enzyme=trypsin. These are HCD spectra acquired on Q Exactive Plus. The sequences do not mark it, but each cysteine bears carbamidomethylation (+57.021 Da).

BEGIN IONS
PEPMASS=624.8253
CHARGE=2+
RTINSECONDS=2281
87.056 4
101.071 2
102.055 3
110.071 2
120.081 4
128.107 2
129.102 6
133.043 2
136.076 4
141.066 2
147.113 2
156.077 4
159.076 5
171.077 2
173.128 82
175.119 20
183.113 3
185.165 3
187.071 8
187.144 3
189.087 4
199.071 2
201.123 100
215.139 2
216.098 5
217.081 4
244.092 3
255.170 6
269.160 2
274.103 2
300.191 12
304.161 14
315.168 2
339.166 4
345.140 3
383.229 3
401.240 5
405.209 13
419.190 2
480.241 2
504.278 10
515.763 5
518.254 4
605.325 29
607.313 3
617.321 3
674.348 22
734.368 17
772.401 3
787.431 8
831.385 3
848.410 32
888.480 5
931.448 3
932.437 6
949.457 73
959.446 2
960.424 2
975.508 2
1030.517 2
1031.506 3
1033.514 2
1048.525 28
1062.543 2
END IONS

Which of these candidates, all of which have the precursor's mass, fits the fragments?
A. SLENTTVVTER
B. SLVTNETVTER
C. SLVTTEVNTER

Answer: B, SLVTNETVTER. Count the b and y ions that match: 6 for A, 12 for B and 9 for C.

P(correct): 99%
Explained peaks:
m/z 87.056: immonium N
m/z 102.055: immonium E
m/z 173.128: a2
m/z 175.119: y1
m/z 183.113: b2-H2O
m/z 201.123: b2
m/z 216.098: int TN
m/z 244.092: int NE
m/z 300.191: b3
m/z 304.161: y2
m/z 315.168: int VTN
m/z 345.140: int TNE
m/z 383.229: b4-H2O
m/z 401.240: b4
m/z 405.209: y3
m/z 504.278: y4
m/z 515.763: y9-H2O 2+
m/z 605.325: y5
m/z 734.368: y6
m/z 831.385: y7-NH3
m/z 848.410: y7
m/z 931.448: y8-H2O
m/z 932.437: y8-NH3
m/z 949.457: y8
m/z 1030.517: y9-H2O
m/z 1031.506: y9-NH3
m/z 1048.525: y9